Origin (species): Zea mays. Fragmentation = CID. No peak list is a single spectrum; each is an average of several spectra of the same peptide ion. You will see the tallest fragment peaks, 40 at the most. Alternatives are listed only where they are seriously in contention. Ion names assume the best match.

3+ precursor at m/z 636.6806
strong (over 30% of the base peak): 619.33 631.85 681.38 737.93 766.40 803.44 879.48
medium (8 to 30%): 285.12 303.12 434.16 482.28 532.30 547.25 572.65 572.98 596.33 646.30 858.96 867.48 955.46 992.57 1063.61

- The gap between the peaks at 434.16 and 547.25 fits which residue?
  The gap amounts to 113.09; the matching residue is leucine or isoleucine (L/I) at residue mass 113.08.

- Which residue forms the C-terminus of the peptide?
  It is arginine (R).

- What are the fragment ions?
  482.28 -> y4, 619.33 -> y5, 766.40 -> y6, 879.48 -> y7, 992.57 -> y8, 1063.61 -> y9, 532.30 -> y9++, 596.33 -> y10++, 631.85 -> y11++, 681.38 -> y12++, 737.93 -> y13++, 803.44 -> y14++, 303.12 -> b3, 434.16 -> b4, 547.25 -> b5, 646.30 -> b6, 285.12 -> b3-H2O

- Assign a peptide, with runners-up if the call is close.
  SSQMLVAQALIFHHLGR (prob. 0.99)

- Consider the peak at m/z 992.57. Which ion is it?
  The peak at m/z 992.57 is assigned to y8, which represents the last 8 residues (LIFHHLGR), charge 1+.